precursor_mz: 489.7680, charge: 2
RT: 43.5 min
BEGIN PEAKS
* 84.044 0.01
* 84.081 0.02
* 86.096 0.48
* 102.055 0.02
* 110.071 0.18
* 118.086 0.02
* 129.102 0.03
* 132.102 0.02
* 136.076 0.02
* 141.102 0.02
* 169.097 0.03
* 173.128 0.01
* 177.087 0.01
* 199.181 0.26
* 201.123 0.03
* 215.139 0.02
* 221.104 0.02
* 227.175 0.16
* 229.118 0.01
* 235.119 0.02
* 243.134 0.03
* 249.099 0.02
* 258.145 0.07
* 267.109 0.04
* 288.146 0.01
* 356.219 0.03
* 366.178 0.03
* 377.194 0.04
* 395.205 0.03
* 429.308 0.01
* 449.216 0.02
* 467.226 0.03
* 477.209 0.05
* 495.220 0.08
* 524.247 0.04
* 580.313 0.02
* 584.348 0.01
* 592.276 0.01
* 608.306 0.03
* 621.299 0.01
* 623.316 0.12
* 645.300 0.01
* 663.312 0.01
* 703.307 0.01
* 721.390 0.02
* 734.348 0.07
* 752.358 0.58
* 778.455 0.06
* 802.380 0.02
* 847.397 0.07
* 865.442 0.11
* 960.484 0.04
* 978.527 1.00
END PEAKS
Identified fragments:
mz,ion
258.145,y3 +PAA
395.205,y4 +H
524.247,y5 +E
623.316,y6 +V
752.358,y7 +E
865.442,y8 +L
227.175,b2 +LL
356.219,b3 +E
721.390,b6 +VEH
377.194,y4-H2O
734.348,y7-H2O
199.181,a2
978.527,prec
141.102,internal PA-CO
169.097,internal PA
201.123,internal EV-CO
215.139,internal LE-CO
229.118,internal EV
235.119,internal HP
243.134,internal LE
249.099,internal EH-H2O
267.109,internal EH
366.178,internal VEH
495.220,internal EVEH
84.044,Imm-E-H2O
86.096,Imm-L/I
102.055,Imm-E
110.071,Imm-H
Proposed sequence: LLEVEHPAA
Estimated probability: 99%
Lower-ranked matches: none
Molecular formula: C44H71N11O14
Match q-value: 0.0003
Taxon: Homo sapiens

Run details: Derived from Homo sapiens. Recorded for this sample: run type: fraction series; strain: SK-N-MC expressing HLA-A*02:01; material: cells; health: Ewing sarcoma; treatment: untreated; extract: HLA class I peptides (bb7.2 immunoprecipitation); fraction: 5. The samples were not digested with a protease. Acquired on Orbitrap Fusion.